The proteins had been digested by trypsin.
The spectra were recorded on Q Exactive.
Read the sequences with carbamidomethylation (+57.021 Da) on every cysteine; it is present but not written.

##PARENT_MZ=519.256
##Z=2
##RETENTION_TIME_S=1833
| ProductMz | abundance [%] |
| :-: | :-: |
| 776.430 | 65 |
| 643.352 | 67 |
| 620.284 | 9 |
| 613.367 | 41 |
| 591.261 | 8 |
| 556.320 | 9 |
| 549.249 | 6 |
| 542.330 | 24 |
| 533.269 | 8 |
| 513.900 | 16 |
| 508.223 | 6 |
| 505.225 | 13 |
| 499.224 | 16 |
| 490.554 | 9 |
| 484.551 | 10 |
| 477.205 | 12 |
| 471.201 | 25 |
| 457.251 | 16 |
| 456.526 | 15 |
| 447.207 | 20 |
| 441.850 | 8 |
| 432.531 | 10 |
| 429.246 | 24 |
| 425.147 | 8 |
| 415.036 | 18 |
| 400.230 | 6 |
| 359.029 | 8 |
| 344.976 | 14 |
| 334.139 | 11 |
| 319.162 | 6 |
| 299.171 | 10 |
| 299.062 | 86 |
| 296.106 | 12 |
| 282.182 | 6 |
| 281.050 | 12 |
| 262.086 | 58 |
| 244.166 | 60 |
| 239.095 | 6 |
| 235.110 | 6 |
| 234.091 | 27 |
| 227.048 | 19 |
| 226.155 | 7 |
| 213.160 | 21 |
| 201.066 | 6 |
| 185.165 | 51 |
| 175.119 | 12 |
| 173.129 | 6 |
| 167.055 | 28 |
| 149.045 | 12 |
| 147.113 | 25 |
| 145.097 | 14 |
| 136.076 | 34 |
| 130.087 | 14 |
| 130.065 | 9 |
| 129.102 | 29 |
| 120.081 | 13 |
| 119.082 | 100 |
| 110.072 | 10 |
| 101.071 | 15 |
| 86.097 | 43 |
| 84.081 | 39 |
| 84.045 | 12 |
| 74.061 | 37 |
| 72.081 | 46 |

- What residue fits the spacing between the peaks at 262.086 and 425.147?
  Taking the difference yields 163.061, in agreement with tyrosine (Y), residue mass 163.063.

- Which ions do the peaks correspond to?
  147.113 -> y1; 244.166 -> y2; 429.246 -> y4; 542.330 -> y5; 613.367 -> y6; 776.430 -> y7; 262.086 -> b2; 425.147 -> b3; 129.102 -> y1-H2O; 130.087 -> y1-NH3; 226.155 -> y2-H2O; 591.261 -> b5-H2O; 74.061 -> a1; 234.091 -> a2; 299.171 -> internal LGQ; 508.223 -> internal CYAL; 84.045 -> imm. Q-NH3; 84.081 -> imm. K-NH3; 86.097 -> imm. L/I; 101.071 -> imm. Q; 136.076 -> imm. Y

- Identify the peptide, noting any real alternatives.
  TCYALGQPK
Assignment confidence: 0.99
Next best: none